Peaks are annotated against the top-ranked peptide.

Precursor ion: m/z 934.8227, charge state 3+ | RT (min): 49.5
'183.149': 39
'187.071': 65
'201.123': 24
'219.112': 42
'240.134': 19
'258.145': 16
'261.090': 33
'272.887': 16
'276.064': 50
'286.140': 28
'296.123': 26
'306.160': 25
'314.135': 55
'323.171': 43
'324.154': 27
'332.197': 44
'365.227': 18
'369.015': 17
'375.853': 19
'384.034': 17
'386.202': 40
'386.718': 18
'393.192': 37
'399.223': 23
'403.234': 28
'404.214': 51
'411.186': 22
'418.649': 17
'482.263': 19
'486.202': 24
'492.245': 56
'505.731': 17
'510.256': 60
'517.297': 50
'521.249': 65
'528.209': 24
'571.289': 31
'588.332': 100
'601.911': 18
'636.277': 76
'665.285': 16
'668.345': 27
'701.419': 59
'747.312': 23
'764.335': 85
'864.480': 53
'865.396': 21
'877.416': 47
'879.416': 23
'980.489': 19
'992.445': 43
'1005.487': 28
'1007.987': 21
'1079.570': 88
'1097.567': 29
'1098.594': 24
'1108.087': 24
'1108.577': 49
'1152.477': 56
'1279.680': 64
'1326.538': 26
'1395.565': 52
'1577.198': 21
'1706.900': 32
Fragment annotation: 404.214 is y3 | 517.297 is y4 | 588.332 is y5 | 701.419 is y6 | 864.480 is y7 | 1079.570 is y9 | 1279.680 is y11 | 1108.087 is y20^2 | 219.112 is b2 | 332.197 is b3 | 403.234 is b4 | 1097.567 is b11 | 258.145 is y2-18 | 386.202 is y3-18 | 571.289 is b6-17 | 668.345 is b7-17 | 980.489 is b10-18 | 296.123 is internal-PES-18 | 314.135 is internal-PES | 324.154 is internal-PPE | 411.186 is internal-PPES | 492.245 is internal-LSQY | 510.256 is internal-PPESV
Possible peptides:
#1 AFIAANPPESVPTDISLSQYLAIQEK (fairly high)
PTMs: none; Formula: C127H200N30O41; Calculated mass: 2801.4487 Da; Explained intensity: 43%; Residues whose order the peaks leave open: A1-F2, A5-N6, P7-V11, P12-I15, S16-L17, S18-Q19, Q24-K26

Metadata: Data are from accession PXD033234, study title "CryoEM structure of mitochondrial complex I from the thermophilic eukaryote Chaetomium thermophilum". The sample material stems from Thermochaetoides thermophila. Conditions of this sample: material: purified mitochondrial complex I. Protein cleavage by trypsin. Fragmentation by HCD; spectra measured on Orbitrap Fusion Lumos.